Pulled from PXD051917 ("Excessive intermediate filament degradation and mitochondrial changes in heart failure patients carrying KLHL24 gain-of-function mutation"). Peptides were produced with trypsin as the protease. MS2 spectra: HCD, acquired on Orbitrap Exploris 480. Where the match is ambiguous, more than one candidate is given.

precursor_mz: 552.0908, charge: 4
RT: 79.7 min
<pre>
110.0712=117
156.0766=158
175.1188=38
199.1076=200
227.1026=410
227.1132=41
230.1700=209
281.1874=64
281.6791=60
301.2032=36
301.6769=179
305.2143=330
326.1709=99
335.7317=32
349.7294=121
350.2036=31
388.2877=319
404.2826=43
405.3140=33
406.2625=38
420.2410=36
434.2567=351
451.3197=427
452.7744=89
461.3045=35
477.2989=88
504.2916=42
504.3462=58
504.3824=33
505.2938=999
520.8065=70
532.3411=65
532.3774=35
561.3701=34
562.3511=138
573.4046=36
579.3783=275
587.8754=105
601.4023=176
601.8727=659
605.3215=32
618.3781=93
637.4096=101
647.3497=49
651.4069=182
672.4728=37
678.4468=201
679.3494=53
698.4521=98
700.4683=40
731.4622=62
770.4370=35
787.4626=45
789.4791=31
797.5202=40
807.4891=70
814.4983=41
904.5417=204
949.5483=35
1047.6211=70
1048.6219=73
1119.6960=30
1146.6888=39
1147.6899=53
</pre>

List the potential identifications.
(tmtpro)-EAPPAK(tmtpro)VPEVQK(tmtpro) (near certain, 99%)

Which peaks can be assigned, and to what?
199.1076 PE-CO internal, 227.1026 PE internal, 281.6791 y_2-NH3++, 305.2143 intact tag, 326.1709 VPE internal, 406.2625 a_1, 434.2567 b_1, 451.3197 y_1, 452.7744 y_5++, 477.2989 a_2, 504.3462 AK(tmtpro) internal, 504.3824 K(tmtpro)V-CO internal, 505.2938 b_2, 532.3774 K(tmtpro)V internal, 561.3701 y_2-H2O, 562.3511 y_2-NH3, 579.3783 y_2, 601.4023 PAK(tmtpro) internal, 601.8727 b_6++, 651.4069 b_7++, 678.4468 y_3, 698.4521 PPAK(tmtpro) internal, 700.4683 PAK(tmtpro)V internal, 770.4370 b_5, 789.4791 y_4-H2O, 797.5202 PPAK(tmtpro)V internal, 807.4891 y_4, 904.5417 y_5

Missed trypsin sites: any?
Missed after K6; count 1.

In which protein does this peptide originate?
Titin (TTN, Q8WZ42), residues 10293 to 10304.